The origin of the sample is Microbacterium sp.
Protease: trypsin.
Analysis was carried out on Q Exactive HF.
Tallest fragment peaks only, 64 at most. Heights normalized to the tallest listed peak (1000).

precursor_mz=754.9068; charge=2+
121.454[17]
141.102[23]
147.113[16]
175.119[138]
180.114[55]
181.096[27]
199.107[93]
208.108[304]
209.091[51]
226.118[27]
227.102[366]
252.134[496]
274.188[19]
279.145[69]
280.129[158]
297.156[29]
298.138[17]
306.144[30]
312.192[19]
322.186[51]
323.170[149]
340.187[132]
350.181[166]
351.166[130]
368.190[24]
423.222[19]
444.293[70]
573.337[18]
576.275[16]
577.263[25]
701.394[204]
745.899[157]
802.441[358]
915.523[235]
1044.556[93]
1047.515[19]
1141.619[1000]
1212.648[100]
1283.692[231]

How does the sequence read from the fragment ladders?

Precursor m/z 754.9068 at 2+ works out to 1507.799 Da neutral mass.

Here is the y series, read from the C-terminus and starting from water plus a proton (19.018):
y1 175.119: +156.101 = R
y2 274.188: +99.069 = V
y4 444.293: +170.105 = possibly A + V, or G + L/I (order not shown)
y5 573.337: +129.044 = E
y 701.394: +128.057 = possibly Q, or A + G (order not shown)
y 802.441: +101.047 = T
y 915.523: +113.082 = L/I
y 1044.556: +129.033 = E
y 1141.619: +97.063 = P
y 1212.648: +71.029 = A
y 1283.692: +71.044 = A
From the last y ion up to MH+: 225.11 = possibly P + Q (order not shown)

b ladder (N-terminus first), start = proton (1.007):
b2 226.118: +225.111 = possibly P + Q (order not shown)
b3 297.156: +71.038 = A
b4 368.190: +71.034 = A

That gives [225.111]AAPELT[128.057]E[170.105]VR; these steps do not settle the rest. Each L may be isoleucine.

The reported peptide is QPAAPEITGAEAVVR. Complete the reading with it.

- QP: calculated 225.111, observed 225.111
- GA: calculated 128.059, observed 128.057
- AV: calculated 170.106, observed 170.105
Peptide mass: 1507.799 Da (calculated).

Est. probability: 0.99
Interpreted peaks: y1 (175.12), int. PE-28 (199.11), b2-18 (208.11), b2-17 (209.09), b2 (226.12), int. PE (227.10), y2 (274.19), b3-18 (279.15), b3-17 (280.13), b3 (297.16), int. APE (298.14), int. PEI (340.19), b4-18 (350.18), b4-17 (351.17), b4 (368.19), y4 (444.29), y5 (573.34), b6-18 (576.28), b6-17 (577.26), y7 (701.39), p-18^2+ (745.90), y8 (802.44), y9 (915.52), y10 (1044.56), b11-18 (1047.52), y11 (1141.62), y12 (1212.65), y13 (1283.69)